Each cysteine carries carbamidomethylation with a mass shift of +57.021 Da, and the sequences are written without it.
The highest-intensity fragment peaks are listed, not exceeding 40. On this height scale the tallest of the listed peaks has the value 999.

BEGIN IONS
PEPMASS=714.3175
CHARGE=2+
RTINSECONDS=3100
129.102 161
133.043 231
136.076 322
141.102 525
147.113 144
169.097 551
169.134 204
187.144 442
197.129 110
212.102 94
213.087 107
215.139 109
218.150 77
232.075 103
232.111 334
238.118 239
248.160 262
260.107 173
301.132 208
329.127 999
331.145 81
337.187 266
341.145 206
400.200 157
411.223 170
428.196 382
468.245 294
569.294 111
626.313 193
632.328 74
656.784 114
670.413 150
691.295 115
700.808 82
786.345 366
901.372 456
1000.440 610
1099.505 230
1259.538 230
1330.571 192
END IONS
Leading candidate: PACVVDCGTGYTK
Assignment confidence: 99%
Modifications: only the fixed ones
Chemical formula: C59H94N16O21S2
Calculated mass: 1426.6221 Da
Precursor error: -1.1 ppm
Explained intensity: 77%
Precursor neutral mass: 1426.620 Da
Residues whose order the peaks leave open: none
Interpreted peaks:
m/z 147.11: y(1)+
m/z 248.16: y(2)+
m/z 411.22: y(3)+
m/z 468.25: y(4)+
m/z 569.29: y(5)+
m/z 626.31: y(6)+
m/z 786.35: y(7)+
m/z 901.37: y(8)+
m/z 1000.44: y(9)+
m/z 1099.51: y(10)+
m/z 1259.54: y(11)+
m/z 1330.57: y(12)+
m/z 169.10: b(2)+
m/z 329.13: b(3)+
m/z 428.20: b(4)+
m/z 129.10: y(1)-H2O+
m/z 656.78: y(12)-H2O++
m/z 141.10: a(2)+
m/z 301.13: a(3)+
m/z 400.20: a(4)+
m/z 232.08: internal AC
m/z 232.11: internal CV-CO
m/z 260.11: internal CV
m/z 331.15: internal ACV
m/z 133.04: Imm-C(cam)
m/z 136.08: Imm-Y

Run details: Sampled organism(s): Homo sapiens. Recorded for this sample: clinical group: histologically normal; time: adult; material: monocytes; extract: basic reversed-phase peptide fractionation; method: basic reversed-phase fractionation, LTQ Orbitrap Elite; fraction: 08. Peptides were fragmented with HCD.